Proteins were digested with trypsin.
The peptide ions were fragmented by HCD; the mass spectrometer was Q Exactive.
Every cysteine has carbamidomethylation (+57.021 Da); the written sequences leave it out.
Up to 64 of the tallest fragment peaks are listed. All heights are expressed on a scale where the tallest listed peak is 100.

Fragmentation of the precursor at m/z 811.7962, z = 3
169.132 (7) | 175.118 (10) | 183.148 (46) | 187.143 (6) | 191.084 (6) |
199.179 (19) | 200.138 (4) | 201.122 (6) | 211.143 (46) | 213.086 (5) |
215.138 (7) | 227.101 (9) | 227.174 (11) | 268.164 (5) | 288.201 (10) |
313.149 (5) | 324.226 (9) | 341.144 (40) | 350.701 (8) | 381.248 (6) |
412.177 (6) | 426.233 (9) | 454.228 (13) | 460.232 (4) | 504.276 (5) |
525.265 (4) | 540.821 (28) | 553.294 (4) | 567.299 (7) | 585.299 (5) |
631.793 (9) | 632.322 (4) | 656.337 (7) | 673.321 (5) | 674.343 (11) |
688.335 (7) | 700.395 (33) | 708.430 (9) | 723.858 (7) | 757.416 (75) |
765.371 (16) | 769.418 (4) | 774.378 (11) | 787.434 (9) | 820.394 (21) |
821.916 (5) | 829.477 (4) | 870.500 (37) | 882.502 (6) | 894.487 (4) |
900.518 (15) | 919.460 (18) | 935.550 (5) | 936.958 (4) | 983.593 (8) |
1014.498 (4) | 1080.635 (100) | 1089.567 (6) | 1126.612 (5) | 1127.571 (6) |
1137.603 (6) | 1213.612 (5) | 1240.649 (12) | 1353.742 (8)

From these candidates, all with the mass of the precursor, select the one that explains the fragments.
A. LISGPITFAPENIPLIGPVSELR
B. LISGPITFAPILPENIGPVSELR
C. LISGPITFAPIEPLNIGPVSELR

Choice A (LISGPITFAPENIPLIGPVSELR).

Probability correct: 0.99
Peaks accounted for:
175.118  y1
183.148  int. PI-CO
187.143  int. IT-CO
199.179  a2
201.122  int. IS
211.143  int. PI
215.138  int. IT
227.101  int. PE
227.174  b2
268.164  int. GPI
288.201  y2
324.226  int. IPL
341.144  int. PEN
350.701  y6²⁺
381.248  int. PLIG
412.177  int. APEN
454.228  int. PENI
504.276  y4
540.821  y10²⁺
700.395  y6
757.416  y7
829.477  b8
870.500  y8
882.502  b9-H2O
900.518  b9
1080.635  y10
1126.612  b11
1240.649  b12
1353.742  b13